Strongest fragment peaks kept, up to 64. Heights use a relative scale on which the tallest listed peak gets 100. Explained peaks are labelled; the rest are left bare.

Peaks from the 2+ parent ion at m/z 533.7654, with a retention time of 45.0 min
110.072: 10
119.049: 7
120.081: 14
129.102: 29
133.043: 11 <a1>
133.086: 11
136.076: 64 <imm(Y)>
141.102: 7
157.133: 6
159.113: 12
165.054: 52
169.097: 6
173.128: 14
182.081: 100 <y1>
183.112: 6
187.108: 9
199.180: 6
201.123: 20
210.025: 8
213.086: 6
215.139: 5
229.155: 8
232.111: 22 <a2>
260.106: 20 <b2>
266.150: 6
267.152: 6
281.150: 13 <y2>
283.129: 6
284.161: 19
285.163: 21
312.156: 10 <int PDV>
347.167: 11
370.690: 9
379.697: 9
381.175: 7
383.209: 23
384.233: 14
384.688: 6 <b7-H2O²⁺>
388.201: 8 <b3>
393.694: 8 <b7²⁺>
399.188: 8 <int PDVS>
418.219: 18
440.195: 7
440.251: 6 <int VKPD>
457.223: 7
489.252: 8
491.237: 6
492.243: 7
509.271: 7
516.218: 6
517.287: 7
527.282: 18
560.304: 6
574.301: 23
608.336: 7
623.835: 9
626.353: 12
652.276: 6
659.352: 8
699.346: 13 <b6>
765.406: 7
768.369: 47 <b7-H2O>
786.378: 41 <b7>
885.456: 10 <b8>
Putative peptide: C(cam)VKPDVSVY, confident, 99%
Mods: carbamidomethylation on C1 | Matched intensity: 42% | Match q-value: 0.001 | Protein: Adaptin ear-binding coat-associated protein 1 (NECAP1, Q8NC96) | Residues: 12-20 | Taxon: Homo sapiens

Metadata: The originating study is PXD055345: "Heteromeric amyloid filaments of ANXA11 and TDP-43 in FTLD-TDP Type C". Sample from Homo sapiens. Sample details: material: prefrontal cortex, sarkosyl-insoluble filament extract; clinical group: FTLD-TDP type C; extract: sarkosyl-insoluble, chymotrypsin digest; fraction: 2. The protease here was chymotrypsin. Instrument used: Q Exactive Plus. Fragmentation used: HCD.